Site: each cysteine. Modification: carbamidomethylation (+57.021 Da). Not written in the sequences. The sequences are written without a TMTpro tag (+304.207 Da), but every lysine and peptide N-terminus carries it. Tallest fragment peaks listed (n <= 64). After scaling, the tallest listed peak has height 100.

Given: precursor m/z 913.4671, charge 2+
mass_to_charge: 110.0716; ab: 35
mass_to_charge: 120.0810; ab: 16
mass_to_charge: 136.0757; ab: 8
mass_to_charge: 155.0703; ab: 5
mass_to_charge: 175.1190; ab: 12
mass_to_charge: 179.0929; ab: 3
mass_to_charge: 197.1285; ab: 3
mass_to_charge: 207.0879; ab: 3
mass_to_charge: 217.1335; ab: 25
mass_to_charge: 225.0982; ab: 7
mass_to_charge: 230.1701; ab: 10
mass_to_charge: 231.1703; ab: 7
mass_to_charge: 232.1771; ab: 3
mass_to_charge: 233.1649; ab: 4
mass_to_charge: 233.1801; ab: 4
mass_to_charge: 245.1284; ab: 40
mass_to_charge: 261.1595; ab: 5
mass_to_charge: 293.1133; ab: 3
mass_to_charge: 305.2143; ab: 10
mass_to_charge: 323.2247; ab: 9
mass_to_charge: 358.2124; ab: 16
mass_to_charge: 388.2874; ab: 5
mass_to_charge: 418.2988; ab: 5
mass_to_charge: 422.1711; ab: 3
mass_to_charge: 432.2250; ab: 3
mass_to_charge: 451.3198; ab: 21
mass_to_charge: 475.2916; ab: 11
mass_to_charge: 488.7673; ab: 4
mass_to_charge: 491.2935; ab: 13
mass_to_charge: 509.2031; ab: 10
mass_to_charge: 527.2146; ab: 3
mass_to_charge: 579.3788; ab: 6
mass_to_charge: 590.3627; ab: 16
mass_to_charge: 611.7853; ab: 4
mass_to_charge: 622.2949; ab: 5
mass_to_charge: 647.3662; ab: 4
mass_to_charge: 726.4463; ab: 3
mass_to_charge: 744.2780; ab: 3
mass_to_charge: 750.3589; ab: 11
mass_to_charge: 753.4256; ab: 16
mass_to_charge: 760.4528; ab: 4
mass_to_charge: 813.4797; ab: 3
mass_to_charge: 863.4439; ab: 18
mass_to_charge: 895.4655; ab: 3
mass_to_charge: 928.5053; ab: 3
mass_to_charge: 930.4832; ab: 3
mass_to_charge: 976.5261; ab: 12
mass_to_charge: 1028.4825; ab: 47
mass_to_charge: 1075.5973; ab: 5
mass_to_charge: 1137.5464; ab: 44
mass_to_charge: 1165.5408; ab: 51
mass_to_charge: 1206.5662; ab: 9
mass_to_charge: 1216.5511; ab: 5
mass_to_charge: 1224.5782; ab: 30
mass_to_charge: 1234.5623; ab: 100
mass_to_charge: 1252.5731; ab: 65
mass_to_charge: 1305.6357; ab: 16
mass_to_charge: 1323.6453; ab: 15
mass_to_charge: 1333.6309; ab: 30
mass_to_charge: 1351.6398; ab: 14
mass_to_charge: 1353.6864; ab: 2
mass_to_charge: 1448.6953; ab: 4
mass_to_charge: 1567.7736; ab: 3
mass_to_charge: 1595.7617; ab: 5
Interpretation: WVYCDHSVPFLV [99%]
Formula: C81[13C]7H125N17[15N]2O21S
Calculated mass: 1824.9194 Da
Precursor error: +0.2 ppm
Explained intensity: 75%
Backbone bonds with an ion: 9 of 11
From protein: Uncharacterized protein LOC103062755 (LOC103062755, A0A9F5JFA1)
Residues: 485-496
Organism: Python bivittatus
What each peak is: 110.0716 -> imm. H, 120.0810 -> imm. F, 136.0757 -> imm. Y, 197.1285 -> internal-VP, 207.0879 -> internal-HS-H2O, 217.1335 -> internal-PF-CO, 225.0982 -> internal-HS, 231.1703 -> y_2, 233.1649 -> internal-FL-CO, 245.1284 -> internal-PF, 261.1595 -> internal-FL, 305.2143 -> intact tag, 358.2124 -> internal-PFL, 475.2916 -> y_4, 491.2935 -> b_1, 590.3627 -> b_2, 753.4256 -> b_3, 895.4655 -> y_8-H2O, 1028.4825 -> b_5, 1137.5464 -> a_6, 1165.5408 -> b_6, 1224.5782 -> a_7, 1234.5623 -> b_7-H2O, 1252.5731 -> b_7, 1323.6453 -> a_8, 1333.6309 -> b_8-H2O, 1351.6398 -> b_8, 1448.6953 -> b_9, 1567.7736 -> a_10, 1595.7617 -> b_10

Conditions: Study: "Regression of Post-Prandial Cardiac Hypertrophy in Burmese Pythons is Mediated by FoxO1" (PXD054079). Material from Python bivittatus was analysed. For digestion, trypsin was used. Tandem mass spectra were obtained on Q Exactive HF-X. These are deconvoluted peaks, so an ion of higher charge, the precursor included, can appear at its 1+ m/z.